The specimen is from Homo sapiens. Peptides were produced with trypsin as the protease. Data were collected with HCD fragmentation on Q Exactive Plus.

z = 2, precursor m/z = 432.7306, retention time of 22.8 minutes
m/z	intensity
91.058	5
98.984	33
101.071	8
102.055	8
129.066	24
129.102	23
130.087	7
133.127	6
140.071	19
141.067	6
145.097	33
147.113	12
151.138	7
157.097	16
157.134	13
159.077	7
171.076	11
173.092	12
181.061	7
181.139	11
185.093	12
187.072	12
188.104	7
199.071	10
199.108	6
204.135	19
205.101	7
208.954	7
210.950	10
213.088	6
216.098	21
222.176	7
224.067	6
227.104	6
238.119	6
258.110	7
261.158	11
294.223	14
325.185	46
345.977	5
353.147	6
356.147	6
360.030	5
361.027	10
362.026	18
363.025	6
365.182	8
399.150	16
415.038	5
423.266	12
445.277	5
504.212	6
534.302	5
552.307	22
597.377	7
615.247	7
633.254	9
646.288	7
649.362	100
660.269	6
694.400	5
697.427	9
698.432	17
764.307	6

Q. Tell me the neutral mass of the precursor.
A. 863.447 Da, calculated as (m/z − 1.00728) × 2.

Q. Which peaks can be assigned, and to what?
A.
| m/z | ion |
|---|---|
| 181.139 | y1 +R(+6.02) |
| 294.223 | y2 +L |
| 423.266 | y3 +E |
| 552.307 | y4 +E |
| 649.362 | y5 +P |
| 325.185 | y5²⁺ |
| 216.098 | b2 +TN |
| 534.302 | y4-H2O |
| 199.071 | b2-NH3 |
| 188.104 | a2 |
| 356.147 | int(PEE) |
| 102.055 | Imm-E |

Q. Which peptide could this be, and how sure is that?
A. TNPEELR(+6.02)
Assignment confidence: confident, 99%